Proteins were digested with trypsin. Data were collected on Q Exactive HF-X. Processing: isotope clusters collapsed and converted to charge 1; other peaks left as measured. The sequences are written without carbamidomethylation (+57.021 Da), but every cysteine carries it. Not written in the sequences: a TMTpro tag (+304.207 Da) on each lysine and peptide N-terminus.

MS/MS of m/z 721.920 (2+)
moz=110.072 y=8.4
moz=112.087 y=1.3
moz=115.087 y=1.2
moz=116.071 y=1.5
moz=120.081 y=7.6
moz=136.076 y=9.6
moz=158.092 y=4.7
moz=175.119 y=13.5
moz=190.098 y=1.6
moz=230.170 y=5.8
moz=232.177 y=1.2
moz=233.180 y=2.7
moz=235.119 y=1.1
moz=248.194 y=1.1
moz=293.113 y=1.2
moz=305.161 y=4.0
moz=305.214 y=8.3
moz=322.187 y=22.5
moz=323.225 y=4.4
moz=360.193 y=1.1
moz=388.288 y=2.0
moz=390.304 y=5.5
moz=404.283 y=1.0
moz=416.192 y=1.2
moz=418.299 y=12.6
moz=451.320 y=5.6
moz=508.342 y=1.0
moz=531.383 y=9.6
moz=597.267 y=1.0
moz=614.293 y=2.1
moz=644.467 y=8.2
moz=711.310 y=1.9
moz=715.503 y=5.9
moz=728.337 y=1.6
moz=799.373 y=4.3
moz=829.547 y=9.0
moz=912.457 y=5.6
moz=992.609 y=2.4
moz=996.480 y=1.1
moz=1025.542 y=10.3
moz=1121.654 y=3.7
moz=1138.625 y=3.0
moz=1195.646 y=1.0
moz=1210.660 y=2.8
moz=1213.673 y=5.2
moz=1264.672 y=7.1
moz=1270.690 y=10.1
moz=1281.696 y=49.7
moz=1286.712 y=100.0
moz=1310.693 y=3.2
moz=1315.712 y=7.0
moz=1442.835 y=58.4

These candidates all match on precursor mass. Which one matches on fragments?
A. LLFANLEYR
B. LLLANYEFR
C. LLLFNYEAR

B
The b and y ion matches total 5 for A, 14 for B and 7 for C.

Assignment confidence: 0.99
Explained peaks: 175.119 is y(1), 322.187 is y(2), 614.293 is y(4), 728.337 is y(5), 799.373 is y(6), 912.457 is y(7), 1025.542 is y(8), 418.299 is b(1), 531.383 is b(2), 644.467 is b(3), 715.503 is b(4), 829.547 is b(5), 992.609 is b(6), 1121.654 is b(7), 158.092 is y(1)-NH3, 305.161 is y(2)-NH3, 597.267 is y(4)-NH3, 711.310 is y(5)-NH3, 390.304 is a(1), 1442.835 is parent, 112.087 is imm(R-NH3), 120.081 is imm(F), 136.076 is imm(Y), 305.214 is tag ion